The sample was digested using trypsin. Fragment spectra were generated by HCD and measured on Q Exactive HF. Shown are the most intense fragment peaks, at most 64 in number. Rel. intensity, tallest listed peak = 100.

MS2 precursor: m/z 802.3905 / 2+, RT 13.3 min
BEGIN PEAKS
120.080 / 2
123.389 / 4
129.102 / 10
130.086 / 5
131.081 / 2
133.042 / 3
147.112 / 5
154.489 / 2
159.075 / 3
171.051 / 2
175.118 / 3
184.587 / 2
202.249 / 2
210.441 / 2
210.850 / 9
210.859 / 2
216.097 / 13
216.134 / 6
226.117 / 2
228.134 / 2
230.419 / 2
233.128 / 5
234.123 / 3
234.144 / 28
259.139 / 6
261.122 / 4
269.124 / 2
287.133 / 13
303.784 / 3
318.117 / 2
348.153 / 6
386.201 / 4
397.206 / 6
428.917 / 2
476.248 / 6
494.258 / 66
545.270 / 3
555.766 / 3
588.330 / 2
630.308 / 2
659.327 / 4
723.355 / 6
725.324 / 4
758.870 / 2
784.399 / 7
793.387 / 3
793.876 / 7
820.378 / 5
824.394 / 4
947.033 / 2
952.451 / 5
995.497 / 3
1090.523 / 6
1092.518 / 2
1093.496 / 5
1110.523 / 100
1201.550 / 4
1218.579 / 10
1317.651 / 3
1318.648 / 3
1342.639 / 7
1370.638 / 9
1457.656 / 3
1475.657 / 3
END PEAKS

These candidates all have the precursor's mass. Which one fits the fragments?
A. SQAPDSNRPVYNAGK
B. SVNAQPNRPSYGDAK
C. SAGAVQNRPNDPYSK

C, SAGAVQNRPNDPYSK.

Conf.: 99%
Peak labels:
147.112  y1
234.144  y2
397.206  y3
494.258  y4
820.378  y7
1090.523  y9
1218.579  y10
1317.651  y11
659.327  y11++
723.355  y13++
758.870  y14++
159.075  b2
216.097  b3
287.133  b4
386.201  b5
784.399  b8
995.497  b10
1110.523  b11
555.766  b11++
1370.638  b13
1457.656  b14
129.102  y1-H2O
130.086  y1-NH3
216.134  y2-H2O
476.248  y4-H2O
1201.550  y10-NH3
269.124  b4-H2O
1092.518  b11-H2O
1093.496  b11-NH3
131.081  a2
259.139  a4
1342.639  a13
793.387  precursor-H2O++
793.876  precursor-NH3++
228.134  internal VQ
233.128  internal PY-CO
261.122  internal PY
348.153  internal PYS
1318.648  y11 isotope